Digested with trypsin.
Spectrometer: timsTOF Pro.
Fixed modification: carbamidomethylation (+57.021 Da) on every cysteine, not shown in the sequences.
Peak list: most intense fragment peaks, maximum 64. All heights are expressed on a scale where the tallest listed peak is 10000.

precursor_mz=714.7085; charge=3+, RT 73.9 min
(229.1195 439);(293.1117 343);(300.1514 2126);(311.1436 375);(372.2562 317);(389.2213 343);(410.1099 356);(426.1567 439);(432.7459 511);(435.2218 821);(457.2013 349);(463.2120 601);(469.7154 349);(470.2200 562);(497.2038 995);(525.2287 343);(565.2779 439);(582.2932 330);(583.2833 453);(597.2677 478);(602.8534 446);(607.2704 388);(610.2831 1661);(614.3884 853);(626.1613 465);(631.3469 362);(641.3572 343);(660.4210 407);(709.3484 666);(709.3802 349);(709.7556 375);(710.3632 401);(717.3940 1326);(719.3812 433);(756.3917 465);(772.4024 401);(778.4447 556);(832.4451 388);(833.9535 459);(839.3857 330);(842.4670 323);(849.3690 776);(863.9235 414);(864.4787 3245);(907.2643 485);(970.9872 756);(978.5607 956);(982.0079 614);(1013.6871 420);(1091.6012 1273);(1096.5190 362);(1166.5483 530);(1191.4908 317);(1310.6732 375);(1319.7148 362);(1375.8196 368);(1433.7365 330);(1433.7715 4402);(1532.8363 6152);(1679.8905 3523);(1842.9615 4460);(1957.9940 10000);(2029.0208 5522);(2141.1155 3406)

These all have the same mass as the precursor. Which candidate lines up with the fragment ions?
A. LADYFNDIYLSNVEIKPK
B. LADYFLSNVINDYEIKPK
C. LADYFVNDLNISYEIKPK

The answer is C.

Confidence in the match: very high
What each peak is: y3 = 372.2562, y5 = 614.3884, y6++ = 389.2213, y7 = 864.4787, y7++ = 432.7459, y9 = 1091.6012, y10++ = 602.8534, y11 = 1319.7148, y12 = 1433.7715, y12++ = 717.3940, y13 = 1532.8363, y14 = 1679.8905, y15 = 1842.9615, y16 = 1957.9940, y17 = 2029.0208, b3 = 300.1514, b4 = 463.2120, b5 = 610.2831, b6 = 709.3484, y16-NH3++ = 970.9872, a4 = 435.2218, a5 = 582.2932, internal-DL = 229.1195, internal-YE = 293.1117, internal-NDLN = 457.2013, internal-ADYF = 497.2038, internal-DYFV = 525.2287